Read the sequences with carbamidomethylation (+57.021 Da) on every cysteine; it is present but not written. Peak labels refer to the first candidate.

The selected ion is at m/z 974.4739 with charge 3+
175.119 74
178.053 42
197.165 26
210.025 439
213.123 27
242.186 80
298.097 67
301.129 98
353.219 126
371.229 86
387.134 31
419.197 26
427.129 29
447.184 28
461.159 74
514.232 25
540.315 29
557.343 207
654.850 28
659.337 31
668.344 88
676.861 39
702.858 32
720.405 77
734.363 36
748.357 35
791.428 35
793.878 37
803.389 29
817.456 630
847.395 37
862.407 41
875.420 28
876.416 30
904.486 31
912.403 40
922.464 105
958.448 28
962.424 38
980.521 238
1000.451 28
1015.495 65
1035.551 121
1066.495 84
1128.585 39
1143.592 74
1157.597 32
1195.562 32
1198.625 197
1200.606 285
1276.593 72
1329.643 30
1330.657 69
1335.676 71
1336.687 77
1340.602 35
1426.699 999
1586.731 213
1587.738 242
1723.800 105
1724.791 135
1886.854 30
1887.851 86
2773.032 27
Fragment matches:
- y1, 175.12
- b2, 242.19
- internal HC, 298.10
- internal YH, 301.13
- b3-H2O, 353.22
- b3, 371.23
- internal CPE, 387.13
- internal PEGY, 447.18
- internal YHC, 461.16
- y5-NH3, 540.32
- y5, 557.34
- b11-H2O 2+, 659.34
- b11 2+, 668.34
- y6, 720.41
- b12 2+, 748.36
- b7, 791.43
- y13 2+, 793.88
- y7, 817.46
- y14 2+, 862.41
- b8, 922.46
- y8, 980.52
- b9, 1035.55
- y9, 1143.59
- b10, 1198.63
- y10, 1200.61
- y11, 1329.64
- b11, 1335.68
- b11 isotope, 1336.69
- y22 2+, 1340.60
- y12, 1426.70
- y13, 1586.73
- y13 isotope, 1587.74
- y14, 1723.80
- y14 isotope, 1724.79
- y15, 1886.85
Match: KLEYGSIMIYHCPEGYYPYPALTR
Confidence in the match: firm
Mods: only the fixed ones | Elemental formula: C136H197N31O37S2 | Theoretical neutral mass: 2920.3928 Da | Mass error: +2.4 ppm | Explained intensity: 76% | Source protein: C3/C5 convertase (LOC106563698, A0A1S3L2E5) | Location: 47-70 | Taxon: Salmo salar

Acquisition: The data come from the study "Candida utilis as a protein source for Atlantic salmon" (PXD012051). The sample analysed here came from Salmo salar. The sample: material: blood plasma. The proteins had been digested by trypsin. Tandem mass spectra were obtained on Q Exactive.